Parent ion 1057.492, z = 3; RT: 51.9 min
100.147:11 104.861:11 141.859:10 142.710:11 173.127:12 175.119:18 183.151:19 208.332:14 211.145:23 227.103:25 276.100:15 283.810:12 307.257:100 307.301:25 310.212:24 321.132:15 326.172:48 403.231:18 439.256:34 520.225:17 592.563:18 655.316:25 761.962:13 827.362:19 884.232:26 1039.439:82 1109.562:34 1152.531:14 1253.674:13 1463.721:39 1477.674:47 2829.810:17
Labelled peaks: [(175.12, "y1 +R"), (403.23, "y3 +LD"), (655.32, "y5 +HD"), (827.36, "y7 +GD"), (1039.44, "y9 +PD"), (520.23, "y9++"), (1152.53, "y10 +L"), (1477.67, "y13 +PEV"), (310.21, "internal IVP"), (326.17, "internal VEP"), (439.26, "internal PIVE")]
Best match: YASC(+57.02)C(+57.02)QQSGIVPIVEPEVLPDGDHDLDR picked at isotope +1
Assignment confidence: 90%
Explained intensity: 43%; Backbone bonds with an ion: 7 of 27; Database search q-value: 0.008; Measured neutral mass: 3169.454 Da (M+1 peak); Stretches of unproven order: Y1-E15, P16-V18, P20-D21, G22-D23, H24-D25, L26-D27

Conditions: Taxon: Ixodes ricinus. Sample conditions: material: whole tick protein extract (pooled ticks). Proteins were cut into peptides with trypsin. Run on Q Exactive HF, fragmented with HCD.